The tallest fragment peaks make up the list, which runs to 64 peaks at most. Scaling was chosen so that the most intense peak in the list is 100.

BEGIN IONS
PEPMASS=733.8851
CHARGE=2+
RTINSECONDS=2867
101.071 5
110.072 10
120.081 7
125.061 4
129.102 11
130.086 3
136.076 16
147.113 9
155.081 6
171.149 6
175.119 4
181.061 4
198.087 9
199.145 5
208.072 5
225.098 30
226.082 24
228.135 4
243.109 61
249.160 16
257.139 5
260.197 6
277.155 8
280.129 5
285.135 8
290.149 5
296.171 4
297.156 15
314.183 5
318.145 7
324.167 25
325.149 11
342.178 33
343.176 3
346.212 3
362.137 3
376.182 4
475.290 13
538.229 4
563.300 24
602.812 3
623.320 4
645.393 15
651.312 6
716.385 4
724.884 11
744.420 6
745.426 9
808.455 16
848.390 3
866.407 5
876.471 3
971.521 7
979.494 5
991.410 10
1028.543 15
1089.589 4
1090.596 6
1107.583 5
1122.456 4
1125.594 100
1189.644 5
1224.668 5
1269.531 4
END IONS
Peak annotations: 101.07 [a1], 129.10 [y1-H2O], 130.09 [y1-NH3], 136.08 [Imm-Y], 147.11 [y1], 155.08 [internal-PG], 225.10 [b2-H2O], 226.08 [b2-NH3], 228.14 [internal-GIG], 243.11 [b2], 260.20 [y2], 314.18 [a3], 318.15 [internal-PGY], 324.17 [b3-H2O], 325.15 [b3-NH3], 342.18 [b3], 475.29 [y5], 538.23 [internal-PGYYG], 563.30 [y11^2], 645.39 [y7], 651.31 [internal-PGYYGI], 724.88 [prec-H2O^2], 808.46 [y8], 971.52 [y9], 1028.54 [y10], 1107.58 [y11-H2O], 1125.59 [y11], 1224.67 [y12]
First choice: QNVPGYYGIGSALK [secure]
Theoretical neutral mass: 1465.7565 Da; Precursor error: -0.6 ppm; Explained intensity: 69%; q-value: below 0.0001; Measured neutral mass: 1465.756 Da; Stretches of unproven order: Q1-N2, G8-I9, G10-A12

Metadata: The sample originates from Maribacter sp. MAR_2009_72. The study asks how particle-associated Maribacter strains degrade laminarin without a canonical polysaccharide utilization locus. Maribacter sp. MAR_2009_72 was grown on limiting casamino acids alone or with added laminarin, glucose or galactose, in triplicate cultures, and whole-cell proteomes were compared. Proteins were subjected to digestion with trypsin. Spectra were recorded on Q Exactive HF using HCD fragmentation.